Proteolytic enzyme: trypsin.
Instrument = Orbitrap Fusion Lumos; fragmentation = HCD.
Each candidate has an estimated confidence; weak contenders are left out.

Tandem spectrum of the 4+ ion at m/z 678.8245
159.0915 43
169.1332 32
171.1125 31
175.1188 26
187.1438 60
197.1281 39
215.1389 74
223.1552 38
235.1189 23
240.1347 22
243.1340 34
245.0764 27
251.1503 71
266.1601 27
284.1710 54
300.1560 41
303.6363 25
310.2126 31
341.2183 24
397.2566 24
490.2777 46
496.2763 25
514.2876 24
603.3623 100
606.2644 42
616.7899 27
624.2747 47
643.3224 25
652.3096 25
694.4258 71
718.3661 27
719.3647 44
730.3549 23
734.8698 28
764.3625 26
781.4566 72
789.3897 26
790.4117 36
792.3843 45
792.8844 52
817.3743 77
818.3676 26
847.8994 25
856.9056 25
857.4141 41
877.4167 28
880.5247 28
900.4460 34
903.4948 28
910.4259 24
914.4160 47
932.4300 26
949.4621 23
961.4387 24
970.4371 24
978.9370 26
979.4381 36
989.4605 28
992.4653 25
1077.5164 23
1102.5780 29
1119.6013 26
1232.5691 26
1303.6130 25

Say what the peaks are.
  215.1389 b2
  781.4566 y7
  694.4258 y6
  187.1438 a2
  284.1710 y2
  792.8844 y14++ isotope
  914.4160 y16++
  792.3843 y14++
  857.4141 y15++ isotope
  300.1560 LEG internal
  197.1281 b2-H2O
  979.4381 y17++ isotope
  310.2126 b3-H2O
  734.8698 y13++
  880.5247 y8
  266.1601 y2-H2O
  978.9370 y17++
  496.2763 b5-H2O
  856.9056 y15++
  847.8994 y15-H2O++
  514.2876 b5
  397.2566 y3

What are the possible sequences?
#1 LTLEGLEEDEDDDDDKVSPTVLHK | very high

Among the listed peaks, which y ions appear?
y2, y3, y6, y7, y8, y13, y14, y15, y16 and y17.